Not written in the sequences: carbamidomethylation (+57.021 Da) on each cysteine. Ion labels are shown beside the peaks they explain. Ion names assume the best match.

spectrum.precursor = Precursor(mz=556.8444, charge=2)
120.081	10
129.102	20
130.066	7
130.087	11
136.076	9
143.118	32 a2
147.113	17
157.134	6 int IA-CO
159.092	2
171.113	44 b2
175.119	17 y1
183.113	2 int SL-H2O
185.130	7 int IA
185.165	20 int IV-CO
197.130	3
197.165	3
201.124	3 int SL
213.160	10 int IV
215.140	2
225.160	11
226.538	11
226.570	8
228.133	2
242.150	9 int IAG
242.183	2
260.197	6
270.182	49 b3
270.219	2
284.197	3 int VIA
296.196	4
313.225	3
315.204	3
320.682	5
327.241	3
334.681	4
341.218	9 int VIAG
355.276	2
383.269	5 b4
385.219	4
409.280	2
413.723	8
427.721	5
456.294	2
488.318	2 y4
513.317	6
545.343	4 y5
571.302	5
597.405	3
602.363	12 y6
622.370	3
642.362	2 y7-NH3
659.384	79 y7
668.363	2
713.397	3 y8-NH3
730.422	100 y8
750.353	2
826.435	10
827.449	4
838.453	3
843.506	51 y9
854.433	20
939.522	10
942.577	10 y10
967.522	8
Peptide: GIVIAGGGSLLR 0.99
Modifications: none; Elemental formula: C49H89N15O14; Calculated monoisotopic mass: 1111.6713 Da; Explained intensity: 66%; Protein match: Cell shape-determining protein MreB (mreB, H9U9P1); Observed mass: 1111.674 Da

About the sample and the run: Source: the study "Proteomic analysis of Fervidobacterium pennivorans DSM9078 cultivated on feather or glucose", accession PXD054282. This one is from Fervidobacterium pennivorans DSM 9078. Experimental condition: strain: DSM 9078; genome: CP003260. The protease here was trypsin. MS instrument: Orbitrap Exploris 480.